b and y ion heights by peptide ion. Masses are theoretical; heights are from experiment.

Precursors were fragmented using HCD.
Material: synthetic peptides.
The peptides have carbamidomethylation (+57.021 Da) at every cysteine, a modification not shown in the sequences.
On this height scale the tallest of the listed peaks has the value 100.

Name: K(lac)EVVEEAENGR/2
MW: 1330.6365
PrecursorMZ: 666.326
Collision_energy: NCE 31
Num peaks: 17
175.119 10 y1
232.140 4 y2
330.166 95 b2
346.183 15 y3
402.678 1 y7^2
429.234 83 b3
475.226 10 y4
501.746 1 y9^2
528.303 7 b4
546.263 29 y5
657.345 1 b5
675.306 36 y6
804.348 85 y7
903.417 96 y8
986.468 1 b8
1002.485 100 y9
1131.528 20 y10

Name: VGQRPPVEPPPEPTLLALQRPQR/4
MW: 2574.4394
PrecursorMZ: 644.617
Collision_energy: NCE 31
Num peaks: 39
157.097 58 b2
175.119 16 y1
269.658 5 b5^2
285.156 10 b3
303.178 2 y2
318.185 8 b6^2
367.719 11 b7^2
400.230 3 y3
431.598 2 y11^3
432.240 15 b8^2
441.257 11 b4
480.767 28 b9^2
491.301 2 y8^2
506.963 5 y13^3
529.293 17 b10^2
538.310 7 b5
539.314 80 y14^3
547.843 1 y9^2
556.331 1 y4
571.665 45 y15^3
577.819 4 b11^2
598.367 5 y10^2
635.362 2 b6
642.341 1 b12^2
646.893 54 y11^2
711.415 17 y12^2
712.404 7 y19^3
734.431 16 b7
759.941 84 y13^2
797.474 2 y6
807.124 9 y21^3
808.468 100 y14^2
826.131 15 y22^3
854.475 1 b16^2
856.994 30 y15^2
863.473 94 b8
868.511 1 y7
921.515 4 y16^2
960.526 8 b9

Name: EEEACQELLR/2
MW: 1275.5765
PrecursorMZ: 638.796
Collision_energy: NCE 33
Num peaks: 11
175.119 100 y1
259.092 19 b2
288.203 26 y2
388.135 10 b3
401.287 19 y3
409.713 12 y6^2
530.330 31 y4
658.388 42 y5
818.419 99 y6
889.456 72 y7
1018.499 61 y8

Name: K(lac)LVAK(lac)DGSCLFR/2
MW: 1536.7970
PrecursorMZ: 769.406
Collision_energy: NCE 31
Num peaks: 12
175.119 89 y1
314.207 89 b2
322.187 9 y2
413.276 76 b3
435.271 8 y3
484.313 13 b4
552.274 1 b9^2
684.429 100 b5
739.356 14 y6
856.477 2 b7
1054.499 3 y8
1103.540 2 b9

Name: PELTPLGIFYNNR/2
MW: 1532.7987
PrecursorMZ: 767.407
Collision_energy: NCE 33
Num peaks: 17
175.119 11 y1
227.103 47 b2
340.187 25 b3
403.205 2 y3
441.234 10 b4
538.287 2 b5
547.293 3 y9^2
566.268 5 y4
708.393 2 b7
713.337 12 y5
826.421 3 y6
883.442 16 y7
996.526 8 y8
1093.579 100 y9
1194.627 17 y10
1307.711 13 y11
1436.753 4 y12

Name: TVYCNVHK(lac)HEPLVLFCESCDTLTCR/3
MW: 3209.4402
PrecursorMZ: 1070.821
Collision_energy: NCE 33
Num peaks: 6
175.119 64 y1
201.123 100 b2
364.187 25 b3
775.875 9 b12^2
1068.979 15 y17^2
1281.067 13 b20^2

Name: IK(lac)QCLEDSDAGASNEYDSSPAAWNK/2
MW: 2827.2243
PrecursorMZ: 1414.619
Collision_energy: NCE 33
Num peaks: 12
261.156 42 y2
314.207 75 b2
442.266 25 b3
447.235 27 y3
518.272 46 y4
686.362 100 y6
773.394 26 y7
860.426 33 y8
975.453 39 y9
1138.516 23 y10
1381.602 20 y12
1596.693 23 y15

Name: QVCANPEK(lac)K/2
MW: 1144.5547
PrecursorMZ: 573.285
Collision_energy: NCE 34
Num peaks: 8
147.113 20 y1
228.134 20 b2
287.166 2 y4^2
347.229 57 y2
476.271 6 y3
573.324 100 y4
687.367 30 y5
758.404 31 y6

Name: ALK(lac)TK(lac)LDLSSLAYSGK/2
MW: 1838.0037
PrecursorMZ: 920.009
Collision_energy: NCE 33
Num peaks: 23
147.113 15 y1
185.128 17 b2
204.134 22 y2
291.166 55 y3
385.245 76 b3
454.230 57 y4
486.292 22 b4
525.267 49 y5
638.351 17 y6
677.367 3 y12^2
686.408 8 b5
725.383 28 y7
799.492 4 b6
812.415 44 y8
827.949 3 y14^2
914.519 4 b7
925.499 31 y9
1027.603 4 b8
1040.526 100 y10
1153.610 79 y11
1353.726 45 y12
1454.774 65 y13
1654.890 5 y14

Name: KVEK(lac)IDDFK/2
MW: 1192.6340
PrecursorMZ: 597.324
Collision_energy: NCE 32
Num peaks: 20
147.113 81 y1
228.171 6 b2
279.168 1 b4^2
294.181 100 y2
319.163 2 y5^2
357.213 17 b3
393.224 4 b6^2
409.208 5 y3
419.221 3 y6^2
450.737 6 b7^2
524.235 20 y4
557.329 13 b4
637.319 19 y5
670.413 7 b5
785.440 7 b6
837.435 8 y6
900.467 36 b7
966.478 33 y7
1047.536 9 b8
1065.546 17 y8

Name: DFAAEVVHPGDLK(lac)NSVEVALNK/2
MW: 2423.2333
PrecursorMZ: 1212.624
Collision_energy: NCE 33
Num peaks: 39
147.113 19 y1
261.156 87 y2
263.103 44 b2
334.140 79 b3
374.240 46 y3
405.177 53 b4
445.277 68 y4
534.219 97 b5
544.345 25 y5
633.288 100 b6
673.388 26 y6
732.356 47 b7
772.456 7 y7
778.420 16 y14^2
783.383 8 b14^2
826.899 21 b15^2
846.949 17 y15^2
859.488 12 y8
869.415 67 b8
876.434 8 b16^2
896.484 5 y16^2
940.955 8 b17^2
966.468 5 b9
973.531 15 y9
1023.489 5 b10
1138.516 21 b11
1173.647 11 y10
1251.600 15 b12
1286.731 10 y11
1451.717 25 b13
1458.780 15 y13
1555.833 100 y14
1565.759 20 b14
1652.792 12 b15
1692.891 26 y15
1751.860 11 b16
1791.960 14 y16
1880.902 21 b17
1979.971 10 b18

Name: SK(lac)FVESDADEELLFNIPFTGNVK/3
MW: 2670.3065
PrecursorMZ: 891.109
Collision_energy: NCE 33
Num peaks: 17
147.113 40 y1
288.155 22 b2
417.246 10 y4
433.201 68 b7^2
435.224 27 b3
518.293 16 y5
663.335 8 b5
665.362 6 y6
762.414 100 y7
865.394 5 b7
875.499 11 y8
955.457 20 b16^2
989.541 11 y9
1069.518 6 y19^2
1136.610 23 y10
1249.694 7 y11
1309.543 19 b11

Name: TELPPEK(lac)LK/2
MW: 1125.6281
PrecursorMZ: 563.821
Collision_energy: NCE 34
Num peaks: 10
147.113 74 y1
231.098 82 b2
260.197 11 y2
343.708 6 y5^2
392.234 51 y6^2
441.234 6 b4
460.313 7 y3
686.408 45 y5
783.461 100 y6
896.545 14 y7